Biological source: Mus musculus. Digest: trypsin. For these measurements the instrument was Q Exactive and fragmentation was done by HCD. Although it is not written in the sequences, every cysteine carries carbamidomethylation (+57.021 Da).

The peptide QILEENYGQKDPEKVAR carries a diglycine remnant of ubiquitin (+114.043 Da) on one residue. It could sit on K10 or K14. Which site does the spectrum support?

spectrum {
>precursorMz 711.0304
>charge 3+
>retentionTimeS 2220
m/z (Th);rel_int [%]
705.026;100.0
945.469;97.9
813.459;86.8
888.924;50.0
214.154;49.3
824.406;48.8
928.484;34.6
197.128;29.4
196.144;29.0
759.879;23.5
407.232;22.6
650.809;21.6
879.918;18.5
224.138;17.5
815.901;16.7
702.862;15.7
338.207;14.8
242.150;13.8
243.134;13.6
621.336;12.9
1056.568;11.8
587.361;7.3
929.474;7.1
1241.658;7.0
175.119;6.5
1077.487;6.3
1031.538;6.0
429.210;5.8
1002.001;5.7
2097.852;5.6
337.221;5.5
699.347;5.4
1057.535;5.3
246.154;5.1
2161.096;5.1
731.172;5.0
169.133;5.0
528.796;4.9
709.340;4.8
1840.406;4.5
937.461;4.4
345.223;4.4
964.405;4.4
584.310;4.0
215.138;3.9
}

Modified at K14: QILEENYGQKDPEK(+114.04)VAR. Putting the modification on K14 matches y6^2+ at 407.232, y6 at 813.459 and y7 at 928.484; putting it on K10 does not.

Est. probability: 0.99
Labelled peaks:
175.12: y1
214.15: a2
215.14: int(LE-CO)
224.14: b2-H2O
242.15: b2
243.13: int(LE)
246.15: y2
337.22: b3-H2O
338.21: b3-NH3
345.22: y3
407.23: y6^2+
429.21: int(GQKD)
528.80: y8^2+
584.31: y9-NH3^2+
587.36: y4
621.34: y10^2+
650.81: b11-H2O^2+
699.35: b12-H2O^2+
702.86: y11^2+
705.03: prec-H2O^3+
709.34: b6-H2O
759.88: y12^2+
813.46: y6
815.90: y13-NH3^2+
824.41: y13^2+
879.92: y14-H2O^2+
888.92: y14^2+
928.48: y7
945.47: y15^2+
1002.00: y16^2+
1056.57: y8
1241.66: y10